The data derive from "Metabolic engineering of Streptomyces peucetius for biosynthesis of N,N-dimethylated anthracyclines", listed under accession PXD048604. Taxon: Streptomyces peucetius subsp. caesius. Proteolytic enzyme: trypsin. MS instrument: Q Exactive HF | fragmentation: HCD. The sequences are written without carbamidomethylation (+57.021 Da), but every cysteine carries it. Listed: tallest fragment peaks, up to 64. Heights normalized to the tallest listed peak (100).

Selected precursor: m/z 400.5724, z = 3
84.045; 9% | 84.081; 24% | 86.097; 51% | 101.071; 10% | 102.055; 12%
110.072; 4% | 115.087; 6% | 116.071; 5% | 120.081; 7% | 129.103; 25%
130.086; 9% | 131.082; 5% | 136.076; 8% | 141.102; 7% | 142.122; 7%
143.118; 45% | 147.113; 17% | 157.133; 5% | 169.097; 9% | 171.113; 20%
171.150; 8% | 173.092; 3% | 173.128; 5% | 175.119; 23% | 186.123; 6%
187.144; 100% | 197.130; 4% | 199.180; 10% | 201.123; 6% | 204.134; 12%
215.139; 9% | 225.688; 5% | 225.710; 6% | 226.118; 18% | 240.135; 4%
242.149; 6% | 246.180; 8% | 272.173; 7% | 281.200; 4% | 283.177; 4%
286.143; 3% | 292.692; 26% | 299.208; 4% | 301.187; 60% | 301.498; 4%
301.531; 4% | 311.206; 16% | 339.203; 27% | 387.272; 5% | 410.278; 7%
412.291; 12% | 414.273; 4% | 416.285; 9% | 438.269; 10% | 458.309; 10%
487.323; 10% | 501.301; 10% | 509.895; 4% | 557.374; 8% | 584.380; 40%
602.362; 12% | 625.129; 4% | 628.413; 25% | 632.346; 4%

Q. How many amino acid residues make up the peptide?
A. The peptide is 12 residues long.

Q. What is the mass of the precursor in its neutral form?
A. By the relation M = (m/z − 1.00728) × 3, M is 1198.695 Da.

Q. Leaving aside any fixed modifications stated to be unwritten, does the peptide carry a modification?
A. No, none.

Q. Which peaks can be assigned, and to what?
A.
- imm(E-H2O), 84.045
- imm(K-NH3), 84.081
- imm(L/I), 86.097
- imm(E), 102.055
- y1-H2O, 129.103
- y1-NH3, 130.086
- b3-H2O 2+, 141.102
- y1, 147.113
- b2-NH3, 169.097
- b2, 186.123
- y2, 204.134
- y5-H2O 2+, 242.149
- b3-H2O, 281.200
- y3-H2O, 283.177
- b3, 299.208
- y3, 301.187
- b4, 412.291
- y4, 414.273
- y5, 501.301

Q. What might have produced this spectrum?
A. KGLLESASLPGK
Est. probability: 99%

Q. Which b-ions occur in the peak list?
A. b2, b3 and b4.

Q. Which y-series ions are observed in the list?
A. y1, y2, y3, y4 and y5.

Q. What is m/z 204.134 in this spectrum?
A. The peak at m/z 204.134 is assigned to y2, which represents the last 2 residues (GK), charge 1+.

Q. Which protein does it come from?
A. DNA gyrase subunit B (gyrB, A0ABY6II57), residues 445 to 456.